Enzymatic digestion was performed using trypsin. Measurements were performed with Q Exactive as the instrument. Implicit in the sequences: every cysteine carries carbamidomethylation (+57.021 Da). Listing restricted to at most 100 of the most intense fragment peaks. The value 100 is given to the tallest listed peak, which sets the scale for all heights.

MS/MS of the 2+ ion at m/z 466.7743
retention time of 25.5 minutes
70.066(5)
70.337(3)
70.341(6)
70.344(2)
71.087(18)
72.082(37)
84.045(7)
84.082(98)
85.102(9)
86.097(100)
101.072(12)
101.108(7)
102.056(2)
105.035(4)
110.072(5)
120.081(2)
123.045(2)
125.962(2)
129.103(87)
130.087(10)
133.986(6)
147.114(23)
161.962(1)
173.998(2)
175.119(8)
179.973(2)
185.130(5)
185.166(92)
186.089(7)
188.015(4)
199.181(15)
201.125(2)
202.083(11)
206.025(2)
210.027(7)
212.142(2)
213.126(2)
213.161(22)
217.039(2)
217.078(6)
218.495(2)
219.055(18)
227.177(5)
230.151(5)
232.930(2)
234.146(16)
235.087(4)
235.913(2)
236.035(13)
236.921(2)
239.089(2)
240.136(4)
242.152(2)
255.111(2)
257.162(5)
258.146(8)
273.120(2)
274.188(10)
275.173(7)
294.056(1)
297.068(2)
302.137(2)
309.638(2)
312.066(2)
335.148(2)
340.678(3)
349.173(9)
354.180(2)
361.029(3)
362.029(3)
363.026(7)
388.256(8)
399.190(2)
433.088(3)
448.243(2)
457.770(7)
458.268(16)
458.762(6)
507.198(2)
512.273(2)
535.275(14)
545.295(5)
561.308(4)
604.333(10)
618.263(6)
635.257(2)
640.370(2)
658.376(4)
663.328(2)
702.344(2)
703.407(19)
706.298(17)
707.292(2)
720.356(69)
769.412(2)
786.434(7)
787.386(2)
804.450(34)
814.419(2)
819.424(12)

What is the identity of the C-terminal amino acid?
That is lysine (K).

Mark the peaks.
ion	m/z
y(1) +K	147.114
y(2) +Q	275.173
y(3) +L	388.256
y(5) +SE	604.333
y(6) +V	703.407
y(7) +T	804.450
b(2) +KT	230.151
b(5) +VSE	545.295
b(6) +L	658.376
b(7) +Q	786.434
y(1)-18	129.103
y(1)-17	130.087
y(2)-18	257.162
y(2)-17	258.146
b(2)-18	212.142
b(2)-17	213.126
b(6)-18	640.370
b(7)-17	769.412
a(1)	101.108
parent-18(2+)	457.770
parent-17(2+)	458.268
V immonium	72.082
E-18 immonium	84.045
K-17 immonium	84.082
L/I immonium	86.097
Q immonium	101.072
E immonium	102.056

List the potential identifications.
KTVSELQK [99%]
Probably co-isolated: LVGQSVDSK/2 at m/z 466.76, with b(2) 213.161, y(2) 234.146, y(3) 349.173, y(4) 448.243, y(5) 535.275, y(7) 720.356, y(8) 819.424